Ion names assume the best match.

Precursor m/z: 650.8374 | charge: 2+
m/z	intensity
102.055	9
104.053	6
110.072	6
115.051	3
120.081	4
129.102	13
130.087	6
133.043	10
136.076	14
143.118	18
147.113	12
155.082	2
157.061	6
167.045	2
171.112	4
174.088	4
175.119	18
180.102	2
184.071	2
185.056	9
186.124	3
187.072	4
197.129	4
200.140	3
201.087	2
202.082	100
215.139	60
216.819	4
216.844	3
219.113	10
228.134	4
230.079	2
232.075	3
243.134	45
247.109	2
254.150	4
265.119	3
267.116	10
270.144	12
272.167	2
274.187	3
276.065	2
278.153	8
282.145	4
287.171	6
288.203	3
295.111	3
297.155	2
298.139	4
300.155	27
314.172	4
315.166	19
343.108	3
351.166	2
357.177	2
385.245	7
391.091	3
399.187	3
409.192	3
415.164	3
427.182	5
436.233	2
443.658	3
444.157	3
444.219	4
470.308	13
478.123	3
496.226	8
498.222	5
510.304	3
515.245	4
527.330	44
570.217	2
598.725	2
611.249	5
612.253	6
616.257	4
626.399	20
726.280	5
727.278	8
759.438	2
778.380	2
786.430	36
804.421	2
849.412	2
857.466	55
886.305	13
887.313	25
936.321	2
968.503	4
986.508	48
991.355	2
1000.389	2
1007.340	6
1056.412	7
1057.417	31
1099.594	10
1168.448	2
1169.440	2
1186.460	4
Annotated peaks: 175.119: y1; 274.187: y2; 470.308: y4; 527.330: y5; 626.399: y6; 786.430: y7; 857.466: y8; 986.508: y9; 1099.594: y10; 202.082: b2; 315.166: b3; 515.245: b5; 510.304: y5-NH3; 968.503: y9-H2O; 184.071: b2-H2O; 185.056: b2-NH3; 297.155: b3-H2O; 298.139: b3-NH3; 427.182: b4-NH3; 498.222: b5-NH3; 174.088: a2; 287.171: a3; 155.082: internal GP; 197.129: internal PV; 200.140: internal NI-CO; 201.087: internal EA; 228.134: internal NI; 232.075: internal AC[+57.0215]; 254.150: internal VGP; 314.172: internal IEA; 357.177: internal NIE; 102.055: imm(E); 133.043: imm(C(cam))
Best candidate: SNIEAC[+57.0215]VGPVVR
ID confidence: high
Modified residues: carbamidomethylation on C6
Elemental formula: C54H93N17O18S
Theoretical neutral mass: 1299.6605 Da
Precursor mass error: -0.2 ppm
Explained intensity: 49%
Cleavages seen: 9 of 11
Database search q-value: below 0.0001
Precursor neutral mass: 1299.660 Da
Order taken from the database: S1-N2, P9-V10
Probably co-isolated: LEGIC[+57.0215]DDSMMK (2+, m/z 649.77): 147.113: y1; 243.134: b2; 278.153: y2; 300.155: b3; 409.192: y3; 496.226: y4; 611.249: y5; 726.280: y6; 886.305: y7; 1056.412: y9

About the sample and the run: The sample derives from Giardia duodenalis assemblage B. Sample conditions: strain: WBC6; material: trophozoites; genotype: wild type (untransfected); medium: modified TYI-S-33. Proteolysis: trypsin. The peptide ions were fragmented by HCD; the mass spectrometer was Q Exactive HF.